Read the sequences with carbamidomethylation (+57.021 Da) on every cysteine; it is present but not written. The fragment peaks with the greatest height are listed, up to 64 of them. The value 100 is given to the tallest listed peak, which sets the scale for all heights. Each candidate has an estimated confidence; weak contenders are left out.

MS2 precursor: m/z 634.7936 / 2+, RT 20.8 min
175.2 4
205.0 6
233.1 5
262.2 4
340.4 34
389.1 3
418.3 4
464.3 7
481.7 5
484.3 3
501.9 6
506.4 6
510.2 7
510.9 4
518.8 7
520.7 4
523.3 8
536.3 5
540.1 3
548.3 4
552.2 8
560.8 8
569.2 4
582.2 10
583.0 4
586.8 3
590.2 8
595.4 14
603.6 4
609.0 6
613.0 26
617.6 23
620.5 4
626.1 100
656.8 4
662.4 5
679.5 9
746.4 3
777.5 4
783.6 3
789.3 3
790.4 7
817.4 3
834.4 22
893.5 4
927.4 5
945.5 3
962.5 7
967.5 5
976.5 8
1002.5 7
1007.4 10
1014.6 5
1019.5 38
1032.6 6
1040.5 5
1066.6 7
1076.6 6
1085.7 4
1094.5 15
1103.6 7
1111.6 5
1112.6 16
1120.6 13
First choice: MTGQGDRFNSR (confidence 99%)
PTMs: none
Theoretical neutral mass: 1267.5728 Da
Mass error: -0.1 ppm
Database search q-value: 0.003
Neutral mass: 1267.573 Da
Residues whose order the peaks leave open: M1-T2, G3-Q4, G5-D6
Marked peaks: y1 at 175.2 | y4 at 523.3 | y5 at 679.5 | y5++ at 340.4 | y9++ at 518.8 | b2 at 233.1 | b4 at 418.3 | b6 at 590.2 | b7 at 746.4 | b8 at 893.5 | b9 at 1007.4 | b10 at 1094.5 | y4-NH3 at 506.4 | y5-NH3 at 662.4 | y6-NH3 at 777.5 | y7-NH3 at 834.4 | y8-NH3 at 962.5 | y9-NH3 at 1019.5 | y10-NH3 at 1120.6 | b10-H2O at 1076.6 | parent-H2O++ at 626.1

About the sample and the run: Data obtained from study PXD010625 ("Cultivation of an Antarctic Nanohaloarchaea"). The study cultivates the Antarctic nanohaloarchaeon Candidatus Nanohaloarchaeum antarcticus and shows it depends on the haloarchaeal host Halorubrum lacusprofundi. Proteomics of an enrichment co-culture rich in the nanohaloarchaeon assessed its metabolic pathways and the very large SPEARE protein. Protein from one culture was separated by gel electrophoresis into molecular-weight slices, and each slice was analysed. Sample conditions: run type: fraction series; organism: Candidatus Nanohaloarchaeum antarcticus with Halorubrum lacusprofundi (enrichment co-culture); material: cells (whole cell protein extract); extract: SDS-PAGE gel slice, in-gel trypsin digest; fraction: gel slice below 52 kDa. Digestion enzyme: trypsin. Data acquired on Orbitrap Fusion Lumos. MS2 resolution: low (0.5 m/z tolerance).